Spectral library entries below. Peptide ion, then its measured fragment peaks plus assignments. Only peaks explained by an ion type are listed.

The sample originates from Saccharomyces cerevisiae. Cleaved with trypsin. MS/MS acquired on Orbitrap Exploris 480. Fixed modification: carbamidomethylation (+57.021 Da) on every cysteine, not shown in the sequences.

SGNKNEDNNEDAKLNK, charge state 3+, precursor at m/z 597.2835
mz[102.055]=327 (immonium E)
mz[117.066]=115 (a2)
mz[129.102]=1000 (y1-H2O)
mz[130.086]=198 (y1-NH3)
mz[145.061]=175 (b2)
mz[147.112]=295 (y1)
mz[216.099]=76 (int(NE-CO))
mz[243.145]=101 (y2-H2O)
mz[244.095]=79 (int(NE))
mz[259.104]=72 (b3)
mz[261.155]=245 (y2)
mz[287.189]=139 (y5(2+))
mz[344.702]=59 (y6(2+))
mz[370.169]=57 (b4-NH3)
mz[373.158]=79 (b7(2+))
mz[374.240]=274 (y3)
mz[387.197]=63 (b4)
mz[400.219]=80 (y7-H2O(2+))
mz[428.250]=123 (int(DAKL))
mz[478.689]=106 (b9-NH3(2+))
mz[484.214]=110 (b5-NH3)
mz[487.201]=98 (b9(2+))
mz[501.245]=116 (b5)
mz[502.335]=113 (y4)
mz[573.373]=173 (y5)
mz[591.608]=157 (precursor-NH3(3+))
mz[613.257]=105 (b6-NH3)
mz[630.281]=167 (b6)
mz[636.785]=88 (y11-NH3(2+))
mz[688.398]=573 (y6)
mz[728.286]=164 (b7-NH3)
mz[745.311]=225 (b7)
mz[799.423]=96 (y7-H2O)
mz[817.443]=244 (y7)
mz[859.354]=168 (b8)
Conf.: 0.99

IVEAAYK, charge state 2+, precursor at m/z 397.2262
mz[102.055]=49 (immonium E)
mz[129.102]=228 (y1-H2O)
mz[130.086]=115 (y1-NH3)
mz[136.076]=286 (immonium Y)
mz[147.113]=251 (y1)
mz[185.165]=1000 (a2)
mz[201.087]=104 (int(EA))
mz[201.124]=29 (int(VE-CO))
mz[213.159]=176 (b2)
mz[229.119]=83 (int(VE))
mz[254.114]=45 (int(EAA-H2O))
mz[272.125]=295 (int(EAA))
mz[292.165]=45 (y2-H2O)
mz[300.155]=129 (int(VEA))
mz[310.176]=438 (y2)
mz[342.203]=26 (b3)
mz[371.191]=124 (int(VEAA))
mz[381.212]=219 (y3)
mz[435.186]=41 (int(EAAY))
mz[452.250]=317 (y4)
mz[563.282]=230 (y5-H2O)
mz[581.292]=933 (y5)
mz[680.360]=752 (y6)
Conf.: 0.99

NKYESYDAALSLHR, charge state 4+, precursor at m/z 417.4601
mz[102.055]=40 (immonium E)
mz[110.072]=28 (immonium H)
mz[115.087]=34 (int(AA-CO))
mz[136.076]=1000 (immonium Y)
mz[143.082]=29 (int(AA))
mz[157.133]=90 (int(AL-CO))
mz[159.077]=151 (int(DA-CO))
mz[175.119]=183 (y1)
mz[185.129]=37 (int(AL))
mz[187.071]=190 (int(DA))
mz[201.123]=35 (int(LS))
mz[223.109]=69 (int(SY-CO))
mz[226.118]=38 (b2-NH3)
mz[233.092]=25 (int(SY-H2O))
mz[243.145]=31 (b2)
mz[251.103]=47 (int(SY))
mz[256.650]=41 (y4(2+))
mz[258.109]=126 (int(DAA))
mz[279.098]=54 (int(YD))
mz[293.115]=24 (int(YE))
mz[295.150]=54 (y2-NH3)
mz[312.180]=86 (y2)
mz[313.192]=89 (y5(2+))
mz[338.183]=27 (int(SLH))
mz[348.710]=112 (y6(2+))
mz[384.228]=48 (y7(2+))
mz[406.207]=34 (b3)
mz[425.260]=106 (y3)
mz[432.743]=22 (y8-H2O(2+))
mz[441.743]=68 (y8(2+))
mz[512.294]=586 (y4)
mz[517.244]=23 (b4-H2O)
mz[518.224]=45 (b4-NH3)
mz[535.251]=43 (b4)
mz[604.273]=45 (b5-H2O)
mz[622.282]=71 (b5)
mz[625.378]=293 (y5)
mz[696.416]=145 (y6)
mz[882.489]=45 (y8)
Conf.: 0.98

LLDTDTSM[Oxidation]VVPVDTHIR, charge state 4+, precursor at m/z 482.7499
mz[110.071]=104 (immonium H)
mz[175.120]=148 (y1)
mz[199.180]=576 (a2)
mz[227.176]=205 (b2)
mz[263.660]=131 (y4(2+))
mz[288.201]=77 (y2)
mz[312.156]=79 (int(PVD))
mz[334.143]=117 (int(SM[Oxidation]V))
mz[346.178]=77 (int(M[Oxidation]VV))
mz[419.232]=707 (y7(2+))
mz[526.308]=245 (y4)
mz[558.277]=100 (b5)
mz[641.335]=709 (y5)
mz[728.351]=100 (b7-H2O)
mz[740.403]=280 (y6)
mz[837.457]=1000 (y7)
Conf.: 0.99

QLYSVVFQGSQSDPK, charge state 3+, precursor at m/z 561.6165
mz[101.071]=225 (a1)
mz[120.081]=1000 (immonium F)
mz[129.102]=243 (y1-H2O)
mz[130.087]=63 (y1-NH3)
mz[136.076]=328 (immonium Y)
mz[147.113]=134 (y1)
mz[187.109]=42 (int(SV))
mz[199.145]=42 (int(VV))
mz[214.155]=100 (a2)
mz[226.154]=52 (y2-H2O)
mz[242.151]=93 (b2)
mz[244.165]=743 (y2)
mz[276.135]=110 (int(FQ))
mz[388.191]=43 (b3-NH3)
mz[405.212]=47 (b3)
mz[446.224]=76 (y4)
mz[474.236]=105 (b4-H2O)
mz[492.248]=50 (b4)
mz[556.279]=107 (y5-H2O)
mz[563.317]=44 (a5)
mz[573.302]=171 (b5-H2O)
mz[591.312]=60 (b5)
mz[661.315]=86 (y6)
mz[672.377]=131 (b6-H2O)
mz[690.383]=112 (b6)
mz[718.336]=443 (y7)
mz[829.375]=122 (y8-NH3)
mz[846.390]=118 (y8)
mz[993.459]=87 (y9)
Conf.: 0.99